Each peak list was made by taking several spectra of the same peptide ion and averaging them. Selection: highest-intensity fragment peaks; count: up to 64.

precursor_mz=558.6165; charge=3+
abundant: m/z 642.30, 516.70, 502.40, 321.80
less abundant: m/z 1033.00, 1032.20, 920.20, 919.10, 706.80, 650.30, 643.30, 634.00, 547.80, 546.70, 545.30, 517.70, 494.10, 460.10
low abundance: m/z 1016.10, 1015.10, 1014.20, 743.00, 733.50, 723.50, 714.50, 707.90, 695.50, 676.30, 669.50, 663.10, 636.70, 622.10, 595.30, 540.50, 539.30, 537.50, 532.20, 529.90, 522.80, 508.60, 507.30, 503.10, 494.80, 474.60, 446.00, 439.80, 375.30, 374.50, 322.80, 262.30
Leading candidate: DPLNSMM[Oxidation]NIPAVLSR
Match confidence: moderate, 75%
Alternatives: DPLNSM[Oxidation]MNIPAVLSR (very weak, 20%)
Source protein: NADH-quinone oxidoreductase subunit L (nuoL, P33607) | Position in protein: 563-577 | Species: Escherichia coli
Interpreted peaks for the leading candidate: 642.30 y6; 516.70 b9^2; 321.80 y6^2; 919.10 b8; 1032.20 b9; 643.30 y6 isotope; 545.30 y5; 1033.00 b9 isotope; 706.80 b13^2; 650.30 b12^2; 460.10 b8^2; 920.20 b8 isotope; 375.30 y3

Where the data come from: The sample was sourced from Escherichia coli. Tandem mass spectra were obtained by CID. Low-resolution MS/MS; allow 0.5 m/z on fragment masses.